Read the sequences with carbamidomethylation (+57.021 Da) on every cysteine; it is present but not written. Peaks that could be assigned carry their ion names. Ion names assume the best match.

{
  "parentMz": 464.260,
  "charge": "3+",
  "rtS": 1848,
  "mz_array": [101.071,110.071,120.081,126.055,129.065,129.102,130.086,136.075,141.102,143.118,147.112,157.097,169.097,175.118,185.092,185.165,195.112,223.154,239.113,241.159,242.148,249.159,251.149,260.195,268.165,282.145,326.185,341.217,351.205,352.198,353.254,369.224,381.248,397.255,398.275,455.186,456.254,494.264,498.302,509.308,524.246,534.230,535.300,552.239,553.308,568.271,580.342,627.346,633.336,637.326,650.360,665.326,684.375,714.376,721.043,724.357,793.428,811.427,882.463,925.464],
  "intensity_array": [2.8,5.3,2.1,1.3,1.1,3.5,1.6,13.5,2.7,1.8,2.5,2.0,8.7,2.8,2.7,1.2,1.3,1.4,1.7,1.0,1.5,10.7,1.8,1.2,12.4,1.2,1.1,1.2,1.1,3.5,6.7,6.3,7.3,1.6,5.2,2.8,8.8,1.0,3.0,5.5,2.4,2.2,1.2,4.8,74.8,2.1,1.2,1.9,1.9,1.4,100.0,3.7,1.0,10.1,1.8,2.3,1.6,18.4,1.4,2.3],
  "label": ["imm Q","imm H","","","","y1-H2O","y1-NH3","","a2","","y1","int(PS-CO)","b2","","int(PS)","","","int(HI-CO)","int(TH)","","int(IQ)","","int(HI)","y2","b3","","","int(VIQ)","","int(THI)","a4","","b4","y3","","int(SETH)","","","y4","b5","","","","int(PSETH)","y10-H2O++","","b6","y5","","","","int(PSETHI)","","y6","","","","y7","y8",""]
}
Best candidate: PAVIQAPSETHIK
Probability correct: 99%
Modified residues: none; Chemical formula: C62H103N17O19; Monoisotopic mass: 1389.7616 Da; Matched intensity: 52%; Backbone bonds with an ion: 11 of 12; Source protein: Titin (Ttn, A2ASS6); Position in protein: 767-779

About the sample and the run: Organism of origin: Mus musculus. The study characterises a CRISPR-edited mouse carrying the titin A178D missense variant, which is linked to non-compaction and dilated cardiomyopathy, to find the disease mechanism. Unsupervised proteomics compared hearts from wild-type and homozygous A178D littermates, with the myofilament and cytoplasmic protein fractions analysed separately. Sample details: material: heart. The peptides result from digestion with trypsin. Which instrument? Q Exactive.